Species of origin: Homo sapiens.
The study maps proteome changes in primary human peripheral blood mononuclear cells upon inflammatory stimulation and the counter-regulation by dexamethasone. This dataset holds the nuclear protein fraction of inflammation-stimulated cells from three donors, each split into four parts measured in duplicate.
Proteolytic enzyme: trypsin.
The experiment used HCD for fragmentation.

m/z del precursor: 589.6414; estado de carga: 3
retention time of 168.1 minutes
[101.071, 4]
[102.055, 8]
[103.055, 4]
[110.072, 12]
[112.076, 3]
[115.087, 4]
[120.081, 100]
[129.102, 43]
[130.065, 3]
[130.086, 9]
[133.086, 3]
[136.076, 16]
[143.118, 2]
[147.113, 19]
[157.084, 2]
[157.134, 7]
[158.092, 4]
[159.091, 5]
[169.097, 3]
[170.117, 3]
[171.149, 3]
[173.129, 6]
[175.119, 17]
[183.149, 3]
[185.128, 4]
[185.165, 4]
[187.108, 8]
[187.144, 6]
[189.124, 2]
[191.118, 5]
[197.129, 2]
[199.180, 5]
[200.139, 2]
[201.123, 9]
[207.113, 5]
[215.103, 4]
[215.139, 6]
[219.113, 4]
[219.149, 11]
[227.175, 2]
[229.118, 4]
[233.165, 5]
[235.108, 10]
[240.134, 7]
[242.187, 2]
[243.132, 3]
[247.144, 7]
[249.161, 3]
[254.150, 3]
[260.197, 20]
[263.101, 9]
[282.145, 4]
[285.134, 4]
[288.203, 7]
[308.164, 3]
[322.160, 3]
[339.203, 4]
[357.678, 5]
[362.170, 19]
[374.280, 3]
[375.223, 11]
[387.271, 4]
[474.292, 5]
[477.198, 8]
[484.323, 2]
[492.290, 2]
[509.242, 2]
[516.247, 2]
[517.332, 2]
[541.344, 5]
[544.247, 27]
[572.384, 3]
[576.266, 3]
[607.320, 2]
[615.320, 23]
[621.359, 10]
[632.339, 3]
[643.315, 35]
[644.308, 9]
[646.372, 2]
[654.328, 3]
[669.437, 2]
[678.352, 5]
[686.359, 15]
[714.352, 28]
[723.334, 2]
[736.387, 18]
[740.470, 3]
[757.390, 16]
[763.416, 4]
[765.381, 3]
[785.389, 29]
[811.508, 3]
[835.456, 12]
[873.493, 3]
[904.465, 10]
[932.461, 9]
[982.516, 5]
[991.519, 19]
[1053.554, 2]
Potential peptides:
1) RGSEGGVAAFVDFVDIK	near certain
Precursor error: +1.4 ppm; Matched intensity: 68%; From protein: Msx2-interacting protein (SPEN, Q96T58); Taxon: Homo sapiens; Observed mass: 1765.902 Da; Stretches of unproven order: R1-G6
Peak labels:
102.055: imm(E)
120.081: imm(F)
129.102: y1-H2O
130.086: y1-NH3
147.113: y1
187.108: VD-CO internal
191.118: AF-CO internal
201.123: DI-CO internal
215.103: VD internal
219.113: AF internal
219.149: FV-CO internal
229.118: DI internal
235.108: DF-CO internal
242.187: y2-H2O
247.144: FV internal
260.197: y2
263.101: DF internal
322.160: b7^2+
357.678: b8^2+
362.170: FVD internal
375.223: y3
474.292: y4
477.198: DFVD internal
509.242: FVDF internal
544.247: b6
615.320: a7
621.359: y5
632.339: y12-NH3^2+
643.315: b7
686.359: a8
714.352: b8
736.387: y6
757.390: a9
785.389: b9
835.456: y7
904.465: a10
932.461: b10
982.516: y8
1053.554: y9